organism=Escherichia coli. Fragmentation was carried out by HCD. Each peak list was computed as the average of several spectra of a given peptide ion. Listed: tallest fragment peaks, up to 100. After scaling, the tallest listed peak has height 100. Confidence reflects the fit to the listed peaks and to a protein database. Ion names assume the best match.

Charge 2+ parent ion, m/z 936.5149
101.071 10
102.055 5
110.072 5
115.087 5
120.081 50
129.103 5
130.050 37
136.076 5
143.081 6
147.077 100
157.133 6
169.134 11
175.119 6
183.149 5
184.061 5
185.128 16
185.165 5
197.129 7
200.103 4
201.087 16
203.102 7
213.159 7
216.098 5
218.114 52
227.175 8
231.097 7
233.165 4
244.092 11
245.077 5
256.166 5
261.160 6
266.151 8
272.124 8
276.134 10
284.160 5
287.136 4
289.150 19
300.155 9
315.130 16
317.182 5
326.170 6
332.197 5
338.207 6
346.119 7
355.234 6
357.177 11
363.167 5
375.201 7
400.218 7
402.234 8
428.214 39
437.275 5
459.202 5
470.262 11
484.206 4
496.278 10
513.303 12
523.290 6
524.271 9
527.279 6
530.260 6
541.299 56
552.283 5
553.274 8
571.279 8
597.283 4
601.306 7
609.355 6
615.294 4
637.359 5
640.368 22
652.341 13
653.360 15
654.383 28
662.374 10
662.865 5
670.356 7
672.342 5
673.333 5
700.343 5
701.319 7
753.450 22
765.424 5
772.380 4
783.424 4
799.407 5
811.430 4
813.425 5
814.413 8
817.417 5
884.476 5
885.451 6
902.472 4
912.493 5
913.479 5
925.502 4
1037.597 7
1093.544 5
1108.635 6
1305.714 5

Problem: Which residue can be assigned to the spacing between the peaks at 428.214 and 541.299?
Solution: It works out to 113.085, which fits leucine or isoleucine (L/I) (residue mass 113.084).

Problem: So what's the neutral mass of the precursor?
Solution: That works out to 1871.015 Da: (m/z − 1.00728) × 2.

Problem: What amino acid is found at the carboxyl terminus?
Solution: That is glutamine (Q).

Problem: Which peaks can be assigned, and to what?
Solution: y1 +Q at 147.077 | y2 +A at 218.114 | y3 +A at 289.150 | y4 +I at 402.234 | b2 +IA at 185.128 | b3 +D at 300.155 | b4 +Q at 428.214 | b5 +L at 541.299 | b6 +I at 654.383 | b7 +V at 753.450 | b11 at 1037.597 | b12 +A at 1108.635 | y1-NH3 at 130.050 | y2-H2O at 200.103 | y2-NH3 at 201.087 | y3-NH3 at 272.124 | y8-H2O at 817.417 | b5-H2O at 523.290 | b5-NH3 at 524.271 | b6-NH3 at 637.359 | b14-H2O at 1305.714 | a2 at 157.133 | a4 at 400.218 | a5 at 513.303 | int(AA-CO) at 115.087 | int(AA) at 143.081 | int(IV-CO) at 185.165 | int(IV) at 213.159 | int(NT) at 216.098 | int(LI) at 227.175 | int(FI-CO) at 233.165 | int(DQ) at 244.092 | int(IAA) at 256.166 | int(FI) at 261.160 | int(ANT) at 287.136 | int(ADQ) at 315.130 | int(FIA) at 332.197 | int(QLI) at 355.234 | int(DQL) at 357.177 | int(NTF) at 363.167 | int(DQLI) at 470.262 | immonium Q at 101.071 | immonium F at 120.081

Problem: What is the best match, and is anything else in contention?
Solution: IADQLIVGGGIANTFIAAQ [0.99]

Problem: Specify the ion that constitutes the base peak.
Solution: That peak, m/z 147.077, is y1: the last residue (Q), charge 1+.

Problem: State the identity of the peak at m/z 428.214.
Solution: m/z 428.214 = b4; the first 4 residues (IADQ), charge 1+.